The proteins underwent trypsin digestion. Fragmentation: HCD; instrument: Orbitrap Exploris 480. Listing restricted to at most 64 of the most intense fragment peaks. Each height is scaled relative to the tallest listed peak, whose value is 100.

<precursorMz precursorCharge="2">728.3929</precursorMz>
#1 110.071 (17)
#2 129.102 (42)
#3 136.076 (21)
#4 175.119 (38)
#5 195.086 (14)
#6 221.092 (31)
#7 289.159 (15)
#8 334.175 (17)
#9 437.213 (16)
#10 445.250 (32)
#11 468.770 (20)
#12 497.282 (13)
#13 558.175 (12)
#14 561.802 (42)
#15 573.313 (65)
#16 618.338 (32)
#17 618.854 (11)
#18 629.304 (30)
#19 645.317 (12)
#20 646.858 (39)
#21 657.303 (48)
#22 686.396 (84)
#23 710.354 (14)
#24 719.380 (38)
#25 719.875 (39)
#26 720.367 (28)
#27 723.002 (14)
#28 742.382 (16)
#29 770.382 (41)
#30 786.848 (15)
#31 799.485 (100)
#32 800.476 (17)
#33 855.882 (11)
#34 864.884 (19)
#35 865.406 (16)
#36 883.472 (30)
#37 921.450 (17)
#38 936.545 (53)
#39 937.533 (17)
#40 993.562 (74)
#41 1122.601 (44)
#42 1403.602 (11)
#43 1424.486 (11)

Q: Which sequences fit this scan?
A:
1. YGLEGHLIQGVNR, 99%

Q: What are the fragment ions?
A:
m/z 110.071: imm. H
m/z 136.076: imm. Y
m/z 175.119: y1
m/z 195.086: internal GH
m/z 221.092: b2
m/z 289.159: y2
m/z 334.175: b3
m/z 437.213: internal LEGH
m/z 445.250: y4
m/z 468.770: y8 2+
m/z 497.282: y9 2+
m/z 561.802: y10 2+
m/z 573.313: y5
m/z 618.338: y11 2+
m/z 629.304: a6
m/z 646.858: y12 2+
m/z 657.303: b6
m/z 686.396: y6
m/z 719.380: prec-H2O 2+
m/z 719.875: prec-NH3 2+
m/z 770.382: b7
m/z 799.485: y7
m/z 883.472: b8
m/z 936.545: y8
m/z 993.562: y9
m/z 1122.601: y10

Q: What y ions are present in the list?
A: y1, y2, y4, y5, y6, y7, y8, y9, y10, y11 and y12.